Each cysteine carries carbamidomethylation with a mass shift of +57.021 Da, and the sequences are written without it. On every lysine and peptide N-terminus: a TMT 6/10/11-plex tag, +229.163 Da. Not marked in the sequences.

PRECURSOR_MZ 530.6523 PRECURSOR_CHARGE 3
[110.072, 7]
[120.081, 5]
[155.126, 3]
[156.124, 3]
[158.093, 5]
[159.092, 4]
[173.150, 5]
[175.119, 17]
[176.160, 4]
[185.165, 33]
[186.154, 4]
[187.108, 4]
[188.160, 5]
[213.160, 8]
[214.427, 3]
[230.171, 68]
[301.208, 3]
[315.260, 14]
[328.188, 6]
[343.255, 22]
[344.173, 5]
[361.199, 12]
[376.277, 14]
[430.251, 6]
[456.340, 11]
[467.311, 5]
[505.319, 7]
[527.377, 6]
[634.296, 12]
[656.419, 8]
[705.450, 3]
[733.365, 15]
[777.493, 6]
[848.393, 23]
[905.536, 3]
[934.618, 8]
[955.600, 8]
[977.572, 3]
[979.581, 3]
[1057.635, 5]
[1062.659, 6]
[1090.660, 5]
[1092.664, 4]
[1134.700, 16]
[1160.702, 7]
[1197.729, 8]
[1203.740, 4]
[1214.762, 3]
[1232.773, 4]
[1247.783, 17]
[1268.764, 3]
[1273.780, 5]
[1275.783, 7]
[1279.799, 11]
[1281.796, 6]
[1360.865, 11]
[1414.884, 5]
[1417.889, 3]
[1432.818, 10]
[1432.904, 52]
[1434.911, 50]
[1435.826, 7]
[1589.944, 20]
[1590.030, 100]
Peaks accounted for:
ion	m/z
y1	175.119
y8	1160.702
b1	301.208
b2	430.251
b5	955.600
b7	1197.729
b8	1268.764
y1-17	158.093
precursor	1589.944
F immonium	120.081
whole tag	230.171
Interpretation: AEPAKIEAFR
Confidence: 90%
Modified residues: only the fixed ones
Formula: C67[13C]8H122N16[15N]2O19
Theoretical neutral mass: 1588.9343 Da
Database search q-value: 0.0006
From protein: Phosphoglycerate kinase 1 (PGK1, P00558)
Protein's organism: Homo sapiens
Precursor neutral mass: 1588.935 Da
Stretches of unproven order: P3-K5, I6-E7

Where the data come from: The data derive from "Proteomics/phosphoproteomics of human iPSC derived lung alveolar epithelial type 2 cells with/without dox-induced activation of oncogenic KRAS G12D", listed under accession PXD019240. Material from Homo sapiens was analysed. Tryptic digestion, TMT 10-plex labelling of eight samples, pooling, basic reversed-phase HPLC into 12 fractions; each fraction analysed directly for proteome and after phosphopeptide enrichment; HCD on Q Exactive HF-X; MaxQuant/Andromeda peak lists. Sample details: strain: iPSC line with NKX2-1 GFP and SFTPC tdTomato reporters; material: iPSC-derived alveolar epithelial type 2 cells; genotype: doxycycline-inducible KRAS G12D in AAVS1; extract: whole proteome; tmt mix: doxycycline vs vehicle. Proteins were digested with trypsin. Analysis was carried out on Q Exactive HF-X. Note that fragments of known charge are reported as if singly charged.